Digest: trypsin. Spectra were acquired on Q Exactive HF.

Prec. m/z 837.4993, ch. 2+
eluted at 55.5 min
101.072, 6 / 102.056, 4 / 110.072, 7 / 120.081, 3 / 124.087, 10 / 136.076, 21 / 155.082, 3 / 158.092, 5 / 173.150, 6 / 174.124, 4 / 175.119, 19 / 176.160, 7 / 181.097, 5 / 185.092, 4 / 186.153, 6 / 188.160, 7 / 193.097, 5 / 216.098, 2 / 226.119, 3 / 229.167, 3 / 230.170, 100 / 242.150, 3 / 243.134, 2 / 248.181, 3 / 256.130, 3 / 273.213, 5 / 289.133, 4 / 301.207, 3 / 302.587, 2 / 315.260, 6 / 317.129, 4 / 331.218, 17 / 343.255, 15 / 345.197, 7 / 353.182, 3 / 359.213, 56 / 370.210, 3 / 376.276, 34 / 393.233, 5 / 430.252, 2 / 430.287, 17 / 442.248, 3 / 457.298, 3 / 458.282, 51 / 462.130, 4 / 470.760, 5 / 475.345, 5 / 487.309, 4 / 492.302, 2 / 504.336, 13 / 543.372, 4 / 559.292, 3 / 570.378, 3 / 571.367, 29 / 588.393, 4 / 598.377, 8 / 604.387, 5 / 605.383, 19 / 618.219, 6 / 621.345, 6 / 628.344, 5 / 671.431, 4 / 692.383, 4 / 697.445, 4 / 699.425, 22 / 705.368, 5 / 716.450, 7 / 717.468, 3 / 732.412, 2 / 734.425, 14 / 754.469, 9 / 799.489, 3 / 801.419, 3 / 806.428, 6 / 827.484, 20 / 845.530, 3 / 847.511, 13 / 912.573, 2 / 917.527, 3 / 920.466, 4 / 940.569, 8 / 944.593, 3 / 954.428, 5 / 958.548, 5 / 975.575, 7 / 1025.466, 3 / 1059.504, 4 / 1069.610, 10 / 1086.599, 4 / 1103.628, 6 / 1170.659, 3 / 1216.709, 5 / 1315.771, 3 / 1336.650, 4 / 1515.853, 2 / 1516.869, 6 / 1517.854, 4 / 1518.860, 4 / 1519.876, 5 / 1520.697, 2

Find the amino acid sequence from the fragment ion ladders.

The precursor, m/z 837.4993 with charge state 2+, has neutral mass 1672.984 Da.

y fragments, read from the C-terminus, starting with one water and one proton (19.018):
y1 376.276: +357.258 = K(+229.16)
y2 504.336: +128.060 = Q
y3 605.383: +101.047 = T
y4 734.425: +129.042 = E
y5 847.511: +113.086 = L/I
y6 975.575: +128.064 = Q
y7 1103.628: +128.053 = Q
y8 1216.709: +113.081 = L/I
y9 1315.771: +99.062 = V
Delta mass, final y ion to intact peptide (MH+): 358.22 = E with the terminal +229.16

b series, reading in from the N-terminus, initial value a proton (1.007):
b1 359.213: +358.206 = E with the terminal +229.16
b2 458.282: +99.069 = V
b3 571.367: +113.085 = L/I
b4 699.425: +128.058 = Q
b5 827.484: +128.059 = Q
b6 940.569: +113.085 = L/I
b7 1069.610: +129.041 = E
b8 1170.659: +101.049 = T
From the last b ion to the whole peptide (MH+, less water): 485.32 = a mass that would fit K(+229.16) + Q

Result: (tmt)-EVLQQLETQK(tmt), 1672.977 Da (calculated). The steps do not tell L from I, so the letters chosen there are not shown by the ladders.

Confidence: 0.99
Peak identities:
imm(Q): 101.072
imm(E): 102.056
intact tag: 230.170
int. LQ: 242.150
int. LE: 243.134
a1: 331.218
b1: 359.213
int. LQQ: 370.210
y1: 376.276
a2: 430.287
b2: 458.282
y2-NH3: 487.309
y2: 504.336
a3: 543.372
b3: 571.367
y3: 605.383
a4: 671.431
b4: 699.425
y4: 734.425
a5: 799.489
b5: 827.484
y5: 847.511
a6: 912.573
b6: 940.569
y6-NH3: 958.548
y6: 975.575
b7: 1069.610
y7-NH3: 1086.599
y7: 1103.628
b8: 1170.659
y8: 1216.709
y9: 1315.771